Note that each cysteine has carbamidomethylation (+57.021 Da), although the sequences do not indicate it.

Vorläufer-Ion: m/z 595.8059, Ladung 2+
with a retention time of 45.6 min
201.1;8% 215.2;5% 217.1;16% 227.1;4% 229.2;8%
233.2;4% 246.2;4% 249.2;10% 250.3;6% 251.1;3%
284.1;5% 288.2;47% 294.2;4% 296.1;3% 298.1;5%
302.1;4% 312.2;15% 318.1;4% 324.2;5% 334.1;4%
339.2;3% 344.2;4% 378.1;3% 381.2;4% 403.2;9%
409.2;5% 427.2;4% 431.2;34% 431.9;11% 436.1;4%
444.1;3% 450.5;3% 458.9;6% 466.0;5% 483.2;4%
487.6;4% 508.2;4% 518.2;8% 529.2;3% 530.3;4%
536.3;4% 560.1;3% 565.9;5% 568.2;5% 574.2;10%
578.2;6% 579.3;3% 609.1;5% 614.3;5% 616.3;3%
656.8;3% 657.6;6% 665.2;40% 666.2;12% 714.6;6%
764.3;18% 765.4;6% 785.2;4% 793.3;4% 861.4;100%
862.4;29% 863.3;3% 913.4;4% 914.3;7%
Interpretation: ESIPVFDDIR (confidence 99%)
Modifications: none
Precursor error: -0.6 ppm
Backbone bonds with an ion: 7 of 9
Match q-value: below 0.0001
Order taken from the database: E1-S2, I9-R10
Annotated peaks:
  217.1 b2
  288.2 y2
  302.1 a3
  312.2 b3-H2O
  403.2 y3
  427.2 b4
  431.2 y7^2
  508.2 b5-H2O
  518.2 y4
  665.2 y5
  666.2 y5 iso1
  764.3 y6
  765.4 y6 iso1
  861.4 y7
  862.4 y7 iso1

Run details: Sample origin: Bacillus subtilis subsp. subtilis NCIB 3610 = ATCC 6051 = DSM 10. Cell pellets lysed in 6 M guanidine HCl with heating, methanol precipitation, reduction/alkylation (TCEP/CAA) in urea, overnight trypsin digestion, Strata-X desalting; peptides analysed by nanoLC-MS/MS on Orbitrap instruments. Recorded for this sample: strain: NCIB 3610; material: pellicle biofilm cells; time: 28 h. Proteolysis was carried out with trypsin. Tandem mass spectra were obtained by HCD. Fragments were measured at unit resolution, so match them within 0.5 m/z.